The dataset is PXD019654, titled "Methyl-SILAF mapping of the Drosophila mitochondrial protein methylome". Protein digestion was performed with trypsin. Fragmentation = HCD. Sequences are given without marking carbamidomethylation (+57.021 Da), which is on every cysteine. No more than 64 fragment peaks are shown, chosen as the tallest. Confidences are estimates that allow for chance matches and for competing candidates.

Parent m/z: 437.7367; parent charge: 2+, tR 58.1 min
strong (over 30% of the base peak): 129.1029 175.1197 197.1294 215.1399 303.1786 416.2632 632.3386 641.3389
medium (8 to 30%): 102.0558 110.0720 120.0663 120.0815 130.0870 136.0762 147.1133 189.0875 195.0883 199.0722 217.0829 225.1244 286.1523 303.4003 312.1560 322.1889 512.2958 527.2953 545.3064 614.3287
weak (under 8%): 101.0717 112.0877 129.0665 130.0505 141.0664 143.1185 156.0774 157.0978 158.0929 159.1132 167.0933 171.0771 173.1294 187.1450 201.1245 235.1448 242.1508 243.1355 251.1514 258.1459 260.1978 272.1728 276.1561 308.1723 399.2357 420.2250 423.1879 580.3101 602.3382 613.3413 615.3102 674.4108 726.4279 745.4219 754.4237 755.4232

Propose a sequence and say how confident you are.
ELSELQR
Estimated confidence: 0.99

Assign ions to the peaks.
101.07 [Imm-Q], 102.06 [a1], 112.09 [Imm-R-17], 158.09 [y1-17], 173.13 [internal LS-28], 175.12 [y1], 189.09 [internal SE-28], 199.07 [internal SE-18], 201.12 [internal LS], 215.14 [a2], 217.08 [internal SE], 225.12 [b2-18], 242.15 [internal LQ], 243.14 [b2], 286.15 [y2-17], 303.18 [y2], 312.16 [b3-18], 399.24 [y3-17], 416.26 [y3], 527.30 [y4-18], 545.31 [y4], 614.33 [y5-18], 615.31 [y5-17], 632.34 [y5], 745.42 [y6]

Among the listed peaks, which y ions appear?
y1, y2, y3, y4, y5 and y6.

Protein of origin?
Large ribosomal subunit protein mL44 (mRpL44, Q7K141), residues 92 to 98; it is shared, with other genes numbering 3.

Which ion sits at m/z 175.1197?
m/z 175.1197 is identified as y1, representing the last residue (R), charge 1+.